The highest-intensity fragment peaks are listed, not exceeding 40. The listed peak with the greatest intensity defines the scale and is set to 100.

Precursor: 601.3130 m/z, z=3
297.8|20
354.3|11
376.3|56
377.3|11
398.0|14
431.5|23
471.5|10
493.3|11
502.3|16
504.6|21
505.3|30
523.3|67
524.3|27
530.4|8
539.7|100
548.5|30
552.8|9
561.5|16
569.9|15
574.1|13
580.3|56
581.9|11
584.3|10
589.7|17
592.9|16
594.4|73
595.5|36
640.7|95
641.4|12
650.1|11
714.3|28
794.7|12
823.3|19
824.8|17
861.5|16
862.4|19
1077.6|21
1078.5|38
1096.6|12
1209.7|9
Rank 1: [TMT6plex]-MDQQEFSIAM[Oxidation]K[TMT6plex] (99%)
PTMs: a TMT 6/10/11-plex tag on the N-terminus, oxidation on M10 and a TMT 6/10/11-plex tag on K11
Formula: C72[13C]8H130N16[15N]2O24S2
Monoisotopic mass: 1800.9156 Da
Mass error: +0.9 ppm
Explained intensity: 65%
Bond coverage: 6 of 10
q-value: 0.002
Protein: Intersectin-2 (ITSN2, Q9NZM3)
Precursor neutral mass: 1800.917 Da
Residues the ladder does not order: M1-E5
Assigned peaks:
297.8|20 y3++
354.3|11 y4++
376.3|56 y1+
377.3|11 y1+ 13C
398.0|14 y5++
431.5|23 b5++
471.5|10 y6++
493.3|11 ?
502.3|16 ?
504.6|21 b6++
505.3|30 ?
523.3|67 y2+
524.3|27 y2+ 13C
530.4|8 ?
539.7|100 b7-H2O++
548.5|30 b7++
552.8|9 ?
561.5|16 ?
569.9|15 ?
574.1|13 ?
580.3|56 ?
581.9|11 ?
584.3|10 ?
589.7|17 ?
592.9|16 ?
594.4|73 y3+
595.5|36 y3+ 13C
640.7|95 b9++
641.4|12 ?
650.1|11 ?
714.3|28 b4-H2O+ or b10++
794.7|12 y5+
823.3|19 ?
824.8|17 ?
861.5|16 b5+
862.4|19 ?
1077.6|21 b7-H2O+
1078.5|38 ?
1096.6|12 ?
1209.7|9 ?

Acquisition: Taxon: Homo sapiens. Sample conditions: run type: fraction series; strain: Jurkat; material: cells; health: T-cell acute lymphoblastic leukemia cell line; time: 4 hours; tmt channels: vehicle (DMSO) x3, ALV1 1 µM, ALV2 1 µM; fraction: 12. The sample was digested using trypsin. MS/MS on Orbitrap Fusion Lumos, fragmentation by CID. Fragment tolerance: 0.5 m/z.